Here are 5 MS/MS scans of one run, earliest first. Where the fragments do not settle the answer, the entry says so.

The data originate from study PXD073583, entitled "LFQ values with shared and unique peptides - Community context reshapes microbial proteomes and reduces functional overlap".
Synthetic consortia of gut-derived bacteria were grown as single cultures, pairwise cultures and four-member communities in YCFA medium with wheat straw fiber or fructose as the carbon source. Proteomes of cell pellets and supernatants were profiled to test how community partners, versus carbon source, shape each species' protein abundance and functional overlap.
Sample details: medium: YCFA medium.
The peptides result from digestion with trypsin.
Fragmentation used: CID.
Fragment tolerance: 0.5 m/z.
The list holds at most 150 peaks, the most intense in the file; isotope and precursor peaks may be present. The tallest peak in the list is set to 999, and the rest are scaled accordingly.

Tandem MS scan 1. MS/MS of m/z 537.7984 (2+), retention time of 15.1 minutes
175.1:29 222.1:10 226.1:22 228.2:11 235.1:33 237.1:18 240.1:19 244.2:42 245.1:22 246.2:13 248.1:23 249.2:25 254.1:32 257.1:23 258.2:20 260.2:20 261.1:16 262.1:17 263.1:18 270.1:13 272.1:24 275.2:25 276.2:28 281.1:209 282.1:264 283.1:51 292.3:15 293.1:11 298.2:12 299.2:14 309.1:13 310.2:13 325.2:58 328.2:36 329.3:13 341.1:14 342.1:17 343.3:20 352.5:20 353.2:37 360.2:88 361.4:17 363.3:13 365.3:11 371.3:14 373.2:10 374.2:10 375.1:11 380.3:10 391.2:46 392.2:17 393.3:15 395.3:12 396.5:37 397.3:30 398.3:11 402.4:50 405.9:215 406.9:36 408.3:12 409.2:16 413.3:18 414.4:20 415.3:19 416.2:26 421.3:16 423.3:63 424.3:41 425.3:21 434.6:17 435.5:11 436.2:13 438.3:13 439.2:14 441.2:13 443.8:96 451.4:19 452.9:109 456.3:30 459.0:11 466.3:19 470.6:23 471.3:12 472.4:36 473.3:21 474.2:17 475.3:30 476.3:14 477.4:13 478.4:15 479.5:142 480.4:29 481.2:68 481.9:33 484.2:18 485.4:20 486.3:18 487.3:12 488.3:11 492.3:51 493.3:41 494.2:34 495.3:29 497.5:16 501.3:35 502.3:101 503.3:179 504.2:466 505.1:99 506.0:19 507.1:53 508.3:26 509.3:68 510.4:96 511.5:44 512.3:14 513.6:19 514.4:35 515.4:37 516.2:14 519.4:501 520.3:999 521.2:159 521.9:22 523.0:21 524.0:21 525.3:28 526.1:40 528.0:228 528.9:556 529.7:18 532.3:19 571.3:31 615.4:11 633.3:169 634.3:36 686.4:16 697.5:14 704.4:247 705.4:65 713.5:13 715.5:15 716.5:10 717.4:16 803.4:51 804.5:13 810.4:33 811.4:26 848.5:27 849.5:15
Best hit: LGTVATGN[Deamidated]GKR, fairly high
Annotated peaks: 175.1 y1, 360.2 y3, 475.3 y4, 633.3 y6, 704.4 y7, 803.4 y8, 452.9 y9^2+, 272.1 b3, 443.8 y9-H2O^2+, 254.1 b3-H2O, 353.2 b4-H2O, 525.3 b6-H2O, 244.2 a3, 528.9 precursor-H2O^2+, 361.4 y3 isotope, 634.3 y6 isotope, 705.4 y7 isotope, 804.5 y8 isotope

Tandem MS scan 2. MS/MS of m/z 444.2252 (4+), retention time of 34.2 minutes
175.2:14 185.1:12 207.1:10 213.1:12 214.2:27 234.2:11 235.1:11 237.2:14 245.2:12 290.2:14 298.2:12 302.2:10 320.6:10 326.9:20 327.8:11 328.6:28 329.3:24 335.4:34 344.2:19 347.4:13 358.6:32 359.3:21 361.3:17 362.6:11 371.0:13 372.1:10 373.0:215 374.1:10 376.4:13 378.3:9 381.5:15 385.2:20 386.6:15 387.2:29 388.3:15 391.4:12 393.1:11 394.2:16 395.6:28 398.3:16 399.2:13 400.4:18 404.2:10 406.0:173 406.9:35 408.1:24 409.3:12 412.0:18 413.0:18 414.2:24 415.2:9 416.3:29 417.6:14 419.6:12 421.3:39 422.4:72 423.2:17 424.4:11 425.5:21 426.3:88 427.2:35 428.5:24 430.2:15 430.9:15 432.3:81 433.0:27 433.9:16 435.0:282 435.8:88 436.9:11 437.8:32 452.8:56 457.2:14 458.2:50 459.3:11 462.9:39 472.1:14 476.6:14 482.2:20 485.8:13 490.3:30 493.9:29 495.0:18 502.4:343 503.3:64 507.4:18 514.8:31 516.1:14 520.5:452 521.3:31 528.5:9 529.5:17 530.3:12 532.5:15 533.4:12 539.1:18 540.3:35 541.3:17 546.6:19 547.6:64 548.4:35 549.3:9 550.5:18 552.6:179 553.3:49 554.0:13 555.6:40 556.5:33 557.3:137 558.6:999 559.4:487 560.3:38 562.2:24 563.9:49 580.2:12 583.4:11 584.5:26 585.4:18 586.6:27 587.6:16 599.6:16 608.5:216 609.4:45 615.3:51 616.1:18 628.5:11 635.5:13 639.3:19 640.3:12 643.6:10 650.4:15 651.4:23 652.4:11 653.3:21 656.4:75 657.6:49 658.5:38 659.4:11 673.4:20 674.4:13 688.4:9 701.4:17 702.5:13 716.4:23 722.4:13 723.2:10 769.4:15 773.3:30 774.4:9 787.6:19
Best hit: VNDEVVIVNHHEPDR as its M+2 isotope, high
Annotated peaks: 387.2 y3, 653.3 y5, 502.4 y8^2+, 373.0 y9^3+, 608.5 y10^2+, 406.0 y10^3+, 520.5 y13^3+, 214.2 b2, 458.2 b4, 557.3 b5, 656.4 b6, 435.0 b8^2+, 552.6 y14-H2O^3+ or y14-NH3^3+, 558.6 y14^3+ or y9^2+, 459.3 b4 isotope

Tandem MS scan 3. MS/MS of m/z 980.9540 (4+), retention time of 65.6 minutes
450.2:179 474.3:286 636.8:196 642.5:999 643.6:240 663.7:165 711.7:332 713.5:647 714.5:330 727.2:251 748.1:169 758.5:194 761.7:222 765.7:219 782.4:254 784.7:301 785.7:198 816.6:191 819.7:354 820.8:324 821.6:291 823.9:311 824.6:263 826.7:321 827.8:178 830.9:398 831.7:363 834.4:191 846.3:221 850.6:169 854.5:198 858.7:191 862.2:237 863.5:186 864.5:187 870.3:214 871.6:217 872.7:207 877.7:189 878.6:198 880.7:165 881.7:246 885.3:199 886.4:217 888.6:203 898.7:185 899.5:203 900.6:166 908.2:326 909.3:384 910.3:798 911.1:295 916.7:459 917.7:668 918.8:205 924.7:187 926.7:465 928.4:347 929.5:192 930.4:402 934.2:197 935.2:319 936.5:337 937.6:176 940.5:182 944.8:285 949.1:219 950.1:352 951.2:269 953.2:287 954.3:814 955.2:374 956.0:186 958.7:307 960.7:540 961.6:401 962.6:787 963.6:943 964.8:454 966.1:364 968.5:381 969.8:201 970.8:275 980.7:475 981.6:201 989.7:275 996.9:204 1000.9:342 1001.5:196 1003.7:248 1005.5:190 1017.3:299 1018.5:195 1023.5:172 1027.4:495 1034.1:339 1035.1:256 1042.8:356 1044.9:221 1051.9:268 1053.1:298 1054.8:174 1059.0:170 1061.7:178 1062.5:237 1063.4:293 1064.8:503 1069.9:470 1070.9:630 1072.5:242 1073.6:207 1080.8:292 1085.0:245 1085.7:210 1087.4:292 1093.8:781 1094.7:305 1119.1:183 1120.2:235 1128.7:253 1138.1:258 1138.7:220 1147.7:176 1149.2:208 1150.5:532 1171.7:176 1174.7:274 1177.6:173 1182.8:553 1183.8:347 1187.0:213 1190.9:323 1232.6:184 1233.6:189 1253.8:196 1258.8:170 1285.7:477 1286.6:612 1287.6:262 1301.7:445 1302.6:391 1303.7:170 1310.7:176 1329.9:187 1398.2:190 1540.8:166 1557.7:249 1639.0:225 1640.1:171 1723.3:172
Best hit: M[Oxidation]EGQFSEFN[Deamidated]SQPSAPTLSFGDPQPQAAAAQAAPAPETK, low; M[Oxidation]EGQ[Deamidated]FSEFNSQPSAPTLSFGDPQPQAAAAQAAPAPETK, very low
Annotated peaks (first sequence): 474.3 y4, 642.5 y6, 713.5 y7, 784.7 y8, 910.3 y19^2+, 1027.4 y21^2+, 1182.8 y24^2+, 1087.4 b9, 1557.7 b14, 1051.9 b19^2+, 1080.8 b20^2+, 1138.1 b21^2+, 643.6 y6 isotope, 714.5 y7 isotope, 785.7 y8 isotope

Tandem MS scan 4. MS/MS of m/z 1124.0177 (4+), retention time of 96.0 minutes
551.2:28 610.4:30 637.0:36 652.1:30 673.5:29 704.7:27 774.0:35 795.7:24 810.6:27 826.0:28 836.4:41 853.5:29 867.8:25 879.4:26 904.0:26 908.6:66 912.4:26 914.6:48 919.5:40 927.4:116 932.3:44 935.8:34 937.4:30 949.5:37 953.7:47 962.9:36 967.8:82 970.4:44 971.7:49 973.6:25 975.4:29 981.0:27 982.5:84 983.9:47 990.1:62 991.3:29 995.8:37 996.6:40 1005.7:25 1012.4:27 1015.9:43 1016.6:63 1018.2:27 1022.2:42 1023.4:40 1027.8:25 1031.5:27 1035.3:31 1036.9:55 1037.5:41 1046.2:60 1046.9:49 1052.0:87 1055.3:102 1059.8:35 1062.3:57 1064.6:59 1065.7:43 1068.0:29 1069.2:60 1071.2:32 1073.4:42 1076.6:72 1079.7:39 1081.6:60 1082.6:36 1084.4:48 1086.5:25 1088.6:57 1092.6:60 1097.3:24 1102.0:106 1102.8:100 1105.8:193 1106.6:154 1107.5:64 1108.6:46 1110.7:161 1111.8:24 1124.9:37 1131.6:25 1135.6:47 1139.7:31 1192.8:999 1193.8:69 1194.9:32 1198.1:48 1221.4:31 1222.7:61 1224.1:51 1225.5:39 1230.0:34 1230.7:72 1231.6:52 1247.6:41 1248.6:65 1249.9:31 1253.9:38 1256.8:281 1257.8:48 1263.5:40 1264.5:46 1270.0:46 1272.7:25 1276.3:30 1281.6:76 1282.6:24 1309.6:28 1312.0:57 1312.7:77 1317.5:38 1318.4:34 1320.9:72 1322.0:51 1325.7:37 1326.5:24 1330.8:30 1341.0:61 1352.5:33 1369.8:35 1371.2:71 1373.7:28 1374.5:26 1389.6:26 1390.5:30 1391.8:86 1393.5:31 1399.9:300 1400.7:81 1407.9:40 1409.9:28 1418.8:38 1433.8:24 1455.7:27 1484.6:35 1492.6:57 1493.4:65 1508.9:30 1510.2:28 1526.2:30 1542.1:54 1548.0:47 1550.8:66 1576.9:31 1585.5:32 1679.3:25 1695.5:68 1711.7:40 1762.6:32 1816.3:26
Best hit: ALVHTYDGLMEYDGEGTQQPALATDYEVSDDGLTYTFHIR as its M+1 isotope, medium; ALVHTYDGLMEYDGEGTQ[Deamidated]QPALATDYEVSDDGLTYTFHIR, very low; ALVHTYDGLMEYDGEGTQQ[Deamidated]PALATDYEVSDDGLTYTFHIR, very low
Annotated peaks (first sequence): 673.5 y5, 836.4 y6, 937.4 y7, 1052.0 y18^2+, 1192.8 y21^2+, 1256.8 y22^2+, 1399.9 y25^2+, 970.4 b9, 927.4 b17^2+, 1055.3 b19^2+

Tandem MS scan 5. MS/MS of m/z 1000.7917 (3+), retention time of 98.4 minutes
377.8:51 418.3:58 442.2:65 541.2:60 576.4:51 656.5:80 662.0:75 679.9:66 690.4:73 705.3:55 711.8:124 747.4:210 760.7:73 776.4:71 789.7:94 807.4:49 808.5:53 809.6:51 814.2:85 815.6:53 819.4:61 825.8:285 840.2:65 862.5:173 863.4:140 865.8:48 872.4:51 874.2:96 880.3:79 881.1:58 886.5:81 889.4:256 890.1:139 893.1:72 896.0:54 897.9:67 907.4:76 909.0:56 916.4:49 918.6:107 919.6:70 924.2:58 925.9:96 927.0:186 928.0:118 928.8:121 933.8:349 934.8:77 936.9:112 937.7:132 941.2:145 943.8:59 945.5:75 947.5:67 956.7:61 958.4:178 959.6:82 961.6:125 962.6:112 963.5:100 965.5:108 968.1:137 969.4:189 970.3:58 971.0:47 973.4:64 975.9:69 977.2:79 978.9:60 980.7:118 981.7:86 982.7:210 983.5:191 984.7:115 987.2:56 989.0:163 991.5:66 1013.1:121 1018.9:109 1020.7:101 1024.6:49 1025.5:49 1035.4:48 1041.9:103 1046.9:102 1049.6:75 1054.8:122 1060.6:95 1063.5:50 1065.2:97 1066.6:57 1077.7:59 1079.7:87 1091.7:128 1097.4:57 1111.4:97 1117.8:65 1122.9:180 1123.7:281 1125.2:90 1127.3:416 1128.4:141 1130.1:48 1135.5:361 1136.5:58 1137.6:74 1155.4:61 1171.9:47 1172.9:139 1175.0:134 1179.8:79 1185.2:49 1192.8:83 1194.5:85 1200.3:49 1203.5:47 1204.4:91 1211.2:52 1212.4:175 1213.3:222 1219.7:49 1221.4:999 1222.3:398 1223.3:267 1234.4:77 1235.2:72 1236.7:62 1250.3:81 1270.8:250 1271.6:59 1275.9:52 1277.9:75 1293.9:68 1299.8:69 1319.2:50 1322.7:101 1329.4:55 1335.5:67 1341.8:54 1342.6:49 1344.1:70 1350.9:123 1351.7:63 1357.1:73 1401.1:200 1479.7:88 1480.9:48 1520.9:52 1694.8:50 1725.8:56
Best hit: AESGDVPVYHHTGAVEQ[Deamidated]SSSVDGDETLGR, low; AESGDVPVYHHTGAVEQSSSVDGDETLGR as its M+1 isotope, very low
The 1 Da shift has two readings: isotope or deamidation.
Annotated peaks (first sequence): 690.4 y6, 747.4 y7, 862.5 y8, 961.6 y9, 1135.5 y11, 1041.9 y20^2+, 1123.7 y21^2+, 1221.4 y23^2+, 1357.1 y26^2+, 1401.1 y27^2+, 918.6 b9, 711.8 b14^2+, 890.1 b17^2+, 933.8 b18^2+, 1020.7 b20^2+, 1127.3 b22^2+, 442.2 b5-H2O, 541.2 b6-H2O, 968.1 b19-H2O^2+, 825.8 b16^2+ or y16^2+, 886.5 y25^3+ or b26^3+, 919.6 b9 isotope, 1136.5 y11 isotope